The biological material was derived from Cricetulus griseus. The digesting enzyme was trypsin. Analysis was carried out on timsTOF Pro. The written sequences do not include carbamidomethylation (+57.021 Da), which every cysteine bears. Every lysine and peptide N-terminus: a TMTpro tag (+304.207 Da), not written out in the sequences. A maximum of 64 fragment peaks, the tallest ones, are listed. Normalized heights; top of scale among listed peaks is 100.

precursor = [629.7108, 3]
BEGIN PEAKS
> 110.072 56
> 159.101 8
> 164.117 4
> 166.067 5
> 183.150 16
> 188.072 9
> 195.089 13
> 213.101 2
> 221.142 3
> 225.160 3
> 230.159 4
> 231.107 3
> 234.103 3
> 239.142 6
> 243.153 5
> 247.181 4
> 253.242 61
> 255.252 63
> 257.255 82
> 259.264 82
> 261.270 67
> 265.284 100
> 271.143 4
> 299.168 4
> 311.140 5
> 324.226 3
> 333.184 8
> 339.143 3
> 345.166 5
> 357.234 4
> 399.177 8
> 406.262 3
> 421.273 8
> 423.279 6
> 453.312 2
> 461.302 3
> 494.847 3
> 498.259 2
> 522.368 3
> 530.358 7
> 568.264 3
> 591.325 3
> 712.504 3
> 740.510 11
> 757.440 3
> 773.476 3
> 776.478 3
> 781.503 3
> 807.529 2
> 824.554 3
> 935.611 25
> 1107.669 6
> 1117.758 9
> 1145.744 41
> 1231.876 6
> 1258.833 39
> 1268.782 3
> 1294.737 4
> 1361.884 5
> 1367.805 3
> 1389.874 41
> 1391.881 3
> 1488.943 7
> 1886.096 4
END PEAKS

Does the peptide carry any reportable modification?
No modification to report.

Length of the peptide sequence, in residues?
The peptide is 11 residues long.

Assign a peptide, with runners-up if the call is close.
1. TPKPLLMVHGW, 95%

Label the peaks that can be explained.
110.07: immonium H, 1145.74: b5, 1389.87: b7, 1258.83: b6, 935.61: b3, 1117.76: a5, 399.18: y3, 1488.94: b8, 1361.88: a7, 324.23: internal-PLL, 406.26: b1

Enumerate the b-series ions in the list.
b1, b3, b5, b6, b7 and b8.

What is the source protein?
Epoxide hydrolase (LOC100758590, A0A8C2QP60), residues 140 to 150; number of other genes with the same peptide: 2.

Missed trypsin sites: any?
No.